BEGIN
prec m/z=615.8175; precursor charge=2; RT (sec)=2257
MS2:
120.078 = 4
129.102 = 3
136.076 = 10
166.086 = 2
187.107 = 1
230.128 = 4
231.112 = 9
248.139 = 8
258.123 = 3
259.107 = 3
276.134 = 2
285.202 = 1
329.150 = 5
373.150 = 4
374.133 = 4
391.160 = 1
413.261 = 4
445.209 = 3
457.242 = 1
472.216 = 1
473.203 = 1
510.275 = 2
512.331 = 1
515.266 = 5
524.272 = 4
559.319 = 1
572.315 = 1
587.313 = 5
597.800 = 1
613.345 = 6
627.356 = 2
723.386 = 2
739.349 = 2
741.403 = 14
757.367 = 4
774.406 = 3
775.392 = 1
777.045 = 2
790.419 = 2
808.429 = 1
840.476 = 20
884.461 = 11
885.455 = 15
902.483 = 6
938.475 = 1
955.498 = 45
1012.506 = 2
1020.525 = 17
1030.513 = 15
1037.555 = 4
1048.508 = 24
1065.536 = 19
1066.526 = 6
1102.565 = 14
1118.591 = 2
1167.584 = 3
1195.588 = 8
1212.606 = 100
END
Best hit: QFDVQRKYF [very strong]
Elemental formula: C58H83N15O15
Theoretical neutral mass: 1229.6193 Da
Bond coverage: 8 of 8
Organism: Homo sapiens
Peak annotations: {"imm F": 120.078, "imm Y": 136.076, "y1": 166.086, "a2": 248.139, "b2-H2O": 258.123, "b2-NH3": 259.107, "b2": 276.134, "RK internal": 285.202, "y2": 329.150, "b3-H2O": 373.150, "b3-NH3": 374.133, "b3": 391.160, "QRK internal": 413.261, "y3": 457.242, "b4-H2O": 472.216, "b4-NH3": 473.203, "VQRK internal": 512.331, "b8-H2O²⁺": 524.272, "y4": 613.345, "y5": 741.403, "b6-NH3": 757.367, "y6": 840.476, "b7-NH3": 885.455, "b7": 902.483, "y7-NH3": 938.475, "y7": 955.498, "a8": 1037.555, "b8": 1065.536, "y8": 1102.565}

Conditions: Species: Homo sapiens. Cryomilled cell lysis, HLA-I immunoaffinity purification with W6/32, acid elution, RP-HPLC fractionation pooled into 9 pools, iRT peptides spiked; DDA LC-MS/MS on Q Exactive Plus. Conditions of this sample: strain: C1R.B*07:02; material: B-lymphoblastoid cells; genotype: transfected with HLA-B*07:02; treatment: uninfected; extract: HLA class I peptides immunopurified with W6/32 antibody; fraction: pool 7. Note that the peptides were measured with no protease digestion.